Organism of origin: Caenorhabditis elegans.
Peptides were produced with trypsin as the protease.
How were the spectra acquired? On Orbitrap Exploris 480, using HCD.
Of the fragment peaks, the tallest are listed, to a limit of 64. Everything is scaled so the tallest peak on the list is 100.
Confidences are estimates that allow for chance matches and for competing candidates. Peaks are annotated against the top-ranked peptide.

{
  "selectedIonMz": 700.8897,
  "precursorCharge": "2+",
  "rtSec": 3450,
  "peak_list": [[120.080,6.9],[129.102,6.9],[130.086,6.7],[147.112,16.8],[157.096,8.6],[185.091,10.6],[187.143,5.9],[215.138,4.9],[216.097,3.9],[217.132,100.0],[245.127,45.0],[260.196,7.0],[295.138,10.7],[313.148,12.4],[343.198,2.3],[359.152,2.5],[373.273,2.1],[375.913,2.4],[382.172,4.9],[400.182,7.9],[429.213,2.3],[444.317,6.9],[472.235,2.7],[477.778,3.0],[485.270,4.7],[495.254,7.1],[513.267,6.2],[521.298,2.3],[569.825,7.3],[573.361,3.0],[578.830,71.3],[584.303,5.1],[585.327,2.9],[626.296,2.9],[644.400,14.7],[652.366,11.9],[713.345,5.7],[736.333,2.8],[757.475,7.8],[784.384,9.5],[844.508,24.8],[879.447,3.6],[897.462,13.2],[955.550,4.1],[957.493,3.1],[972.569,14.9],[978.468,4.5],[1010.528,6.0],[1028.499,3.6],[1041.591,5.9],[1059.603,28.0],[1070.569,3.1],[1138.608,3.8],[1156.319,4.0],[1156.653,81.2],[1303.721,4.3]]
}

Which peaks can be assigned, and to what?
y1 +K 147.112
y2 +I 260.196
y4 +AL 444.317
y5 +E 573.361
y6 +A 644.400
y7 +I 757.475
y8 +S 844.508
y9 +Q 972.569
y10 +S 1059.603
y11 +P 1156.653
y11++ 578.830
y12 +F 1303.721
y12++ 652.366
b2 +PF 245.127
b4 +PS 429.213
b10 1028.499
y1-H2O 129.102
y1-NH3 130.086
y9-NH3 955.550
y9-H2O++ 477.778
y10-H2O 1041.591
y10-H2O++ 521.298
y11-H2O++ 569.825
b6-H2O 626.296
a2 217.132
PS-CO internal 157.096
PS internal 185.091
SQ internal 216.097
PSQ-H2O internal 295.138
PSQ internal 313.148
PSQS internal 400.182
PSQSI internal 513.267
PSQSIA internal 584.303
Imm-F 120.080

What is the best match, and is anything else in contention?
PFPSQSIAEALIK
Estimated probability: 0.99

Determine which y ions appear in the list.
y1, y2, y4, y5, y6, y7, y8, y9, y10, y11 and y12.

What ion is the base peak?
The ion a2 accounts for m/z 217.132: the first 2 residues (PF), charge 1+, minus CO.